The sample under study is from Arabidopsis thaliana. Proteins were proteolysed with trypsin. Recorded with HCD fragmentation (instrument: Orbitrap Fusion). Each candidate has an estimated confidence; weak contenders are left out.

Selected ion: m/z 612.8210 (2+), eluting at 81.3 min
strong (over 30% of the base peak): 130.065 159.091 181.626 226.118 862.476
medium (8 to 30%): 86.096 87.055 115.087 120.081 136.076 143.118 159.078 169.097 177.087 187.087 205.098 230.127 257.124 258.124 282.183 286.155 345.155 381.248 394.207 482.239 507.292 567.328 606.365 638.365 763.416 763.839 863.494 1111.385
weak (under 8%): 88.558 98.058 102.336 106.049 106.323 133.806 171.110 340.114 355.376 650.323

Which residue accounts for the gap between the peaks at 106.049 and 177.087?
Taking the difference yields 71.038, in agreement with alanine (A), residue mass 71.037.

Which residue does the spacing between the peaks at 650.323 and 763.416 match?
Here the gap is 113.093, a match for leucine or isoleucine (L/I) with its residue mass of 113.084.

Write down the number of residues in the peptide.
It has 12 residues.

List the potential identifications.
{"AANPQPAIVWAS": 0.99}

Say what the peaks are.
106.049 y1 | 177.087 y2 | 257.124 b3 | 482.239 b5 | 650.323 b7 | 763.416 b8 | 862.476 b9 | 159.078 y2-18 | 345.155 y3-18 | 115.087 a2 | 282.183 int(PAI) | 381.248 int(PAIV) | 394.207 int(PQPA) | 507.292 int(PQPAI) | 567.328 int(PAIVW) | 638.365 int(PAIVWA) | 86.096 immonium L/I | 87.055 immonium N | 159.091 immonium W

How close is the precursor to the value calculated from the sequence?
The m/z should be 612.8222 in theory, so the error is -2.0 ppm.

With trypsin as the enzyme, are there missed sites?
Zero missed sites.

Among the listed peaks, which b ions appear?
b3, b5, b7, b8 and b9.

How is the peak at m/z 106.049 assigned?
m/z 106.049 is identified as y1, representing the last residue (S), charge 1+.